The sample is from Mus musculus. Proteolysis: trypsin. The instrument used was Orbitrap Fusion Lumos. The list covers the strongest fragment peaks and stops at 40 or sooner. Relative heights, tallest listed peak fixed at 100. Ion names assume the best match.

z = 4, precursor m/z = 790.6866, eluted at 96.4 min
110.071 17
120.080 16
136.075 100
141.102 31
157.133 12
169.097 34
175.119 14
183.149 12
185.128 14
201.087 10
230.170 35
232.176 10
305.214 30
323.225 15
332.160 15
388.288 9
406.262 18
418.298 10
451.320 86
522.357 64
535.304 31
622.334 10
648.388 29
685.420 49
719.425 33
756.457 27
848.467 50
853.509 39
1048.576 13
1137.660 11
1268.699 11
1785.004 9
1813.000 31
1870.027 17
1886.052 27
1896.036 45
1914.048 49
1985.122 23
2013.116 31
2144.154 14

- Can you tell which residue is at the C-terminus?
  Lysine, written K.

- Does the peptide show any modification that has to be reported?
  Reportable modification: yes; a TMTpro tag on the N-terminus and a TMTpro tag on K23.

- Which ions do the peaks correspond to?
  y1 +K[TMTpro] 451.32 | y2 +A 522.36 | y3 +Y 685.42 | y4 +A 756.46 | y5 +P 853.51 | b1 +[TMTpro]-T 406.26 | b2 +E 535.30 | b3 +L 648.39 | b4 +A 719.43 | b5 +E 848.47 | b14 1813.00 | b15 +T 1914.05 | b16 +V 2013.12 | b17 +M 2144.15 | b15-H2O 1896.04 | a14 1785.00 | a15 1886.05 | a16 1985.12 | PA-CO internal 141.10 | LA-CO internal 157.13 | PA internal 169.10 | LA internal 185.13 | AE internal 201.09 | YPA internal 332.16 | Y immonium 136.08 | cleaved tag 305.21

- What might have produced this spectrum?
  1. [TMTpro]-TELAEPIAIRPTSETVMYPAYAK[TMTpro] - 99%

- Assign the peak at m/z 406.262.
  At m/z 406.262: b1, corresponding to the first residue (T), charge 1+.

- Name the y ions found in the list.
  y1, y2, y3, y4 and y5.

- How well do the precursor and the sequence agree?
  A theoretical m/z of 790.6868 puts the error at -0.3 ppm.

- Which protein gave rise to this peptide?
  Bifunctional glutamate/proline--tRNA ligase (Eprs1, Q8CGC7), residues 1110 to 1132.